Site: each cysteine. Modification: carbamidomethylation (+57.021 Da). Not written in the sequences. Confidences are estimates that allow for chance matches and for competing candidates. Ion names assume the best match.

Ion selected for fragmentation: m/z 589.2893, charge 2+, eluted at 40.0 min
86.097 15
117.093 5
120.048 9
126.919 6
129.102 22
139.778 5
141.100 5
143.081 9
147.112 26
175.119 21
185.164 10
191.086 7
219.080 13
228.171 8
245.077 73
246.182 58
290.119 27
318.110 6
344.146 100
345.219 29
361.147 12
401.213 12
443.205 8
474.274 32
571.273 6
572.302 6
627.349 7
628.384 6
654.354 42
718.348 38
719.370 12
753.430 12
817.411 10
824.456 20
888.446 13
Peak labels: 175.119: y1 +R, 401.213: y3 +PE, 718.348: y6 +GM(+15.99)L, 817.411: y7 +V, 888.446: y8 +A, 143.081: b2 +AA, 290.119: b3 +M(+15.99), 361.147: b4 +A, 654.354: y6-CH4SO, 824.456: y8-CH4SO, 86.097: imm(L/I)
Plausible peptides:
* AAM(+15.99)AVGM(+15.99)LPER - 0.99
PTMs: oxidation on M3 and oxidation on M7 | Formula: C48H84N14O16S2 | Theoretical neutral mass: 1176.5631 Da | Share of listed intensity explained: 32% | Bond coverage: 6 of 10 | Observed mass: 1176.564 Da | Order not fixed by the main ion series: G6-L8, P9-E10

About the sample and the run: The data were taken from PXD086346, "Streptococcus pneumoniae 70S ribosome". The sample is from Streptococcus pneumoniae TIGR4. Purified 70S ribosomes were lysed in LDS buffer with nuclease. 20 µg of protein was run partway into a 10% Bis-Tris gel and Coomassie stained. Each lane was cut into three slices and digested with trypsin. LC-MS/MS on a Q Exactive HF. Conditions of this sample: strain: TIGR4; material: purified 70S ribosome; extract: in-gel trypsin digest, three gel slices. The enzyme used for digestion was trypsin. Spectra were acquired on Q Exactive HF.